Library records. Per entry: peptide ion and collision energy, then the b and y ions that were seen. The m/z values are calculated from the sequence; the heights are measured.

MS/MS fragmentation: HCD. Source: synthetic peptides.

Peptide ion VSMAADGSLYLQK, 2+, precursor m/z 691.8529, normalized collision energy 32
147.11 19 y1
187.11 39 b2
275.17 25 y2
318.15 19 b3
388.26 39 y3
389.19 12 b4
460.22 4 b5
551.32 39 y4
598.80 4 y11++
664.40 14 y5
751.43 13 y6
808.46 62 y7
832.39 4 b9
923.48 77 y8
994.52 100 y9
1065.56 81 y10
1196.60 19 y11
1283.63 17 y12

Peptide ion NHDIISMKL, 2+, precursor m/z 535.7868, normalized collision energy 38
132.10 45 y1
252.11 76 b2
260.20 42 y2
367.14 100 b3
478.27 9 y4
480.22 64 b4
593.30 23 b5
680.34 27 b6

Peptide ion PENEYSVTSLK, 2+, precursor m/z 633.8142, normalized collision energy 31
147.11 42 y1
227.10 87 b2
260.20 17 y2
341.15 30 b3
347.23 12 y3
448.28 26 y4
470.19 19 b4
547.34 13 y5
797.44 43 y7
819.35 10 b7
926.48 30 y8
1040.53 100 y9
1169.57 48 y10

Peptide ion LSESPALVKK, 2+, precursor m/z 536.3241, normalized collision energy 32
147.11 26 y1
201.12 71 b2
275.21 38 y2
328.23 18 y6++
330.17 8 b3
371.74 13 y7++
374.28 20 y3
417.20 10 b4
436.27 9 y8++
479.78 50 y9++
487.36 10 y4
558.40 9 y5
585.29 8 b6
655.45 100 y6
698.37 2 b7
742.48 84 y7
797.44 3 b8
871.52 81 y8
958.56 97 y9

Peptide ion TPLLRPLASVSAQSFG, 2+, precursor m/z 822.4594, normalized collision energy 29
199.11 12 b2
223.11 46 y2
310.14 30 y3
312.19 18 b3
425.28 12 b4
438.20 24 y4
475.30 17 b9++
509.24 5 y5
524.83 28 b10++
568.35 66 b11++
581.38 54 b5
596.27 6 y6
603.86 23 b12++
667.89 64 b13++
711.41 68 b14++
784.94 6 b15++
791.51 19 b7
862.55 39 b8
949.58 33 b9
1048.65 98 b10
1063.54 7 y11
1135.68 58 b11
1206.72 100 b12
1219.64 9 y12
1332.73 6 y13
1334.78 63 b13
1421.81 21 b14
1445.81 4 y14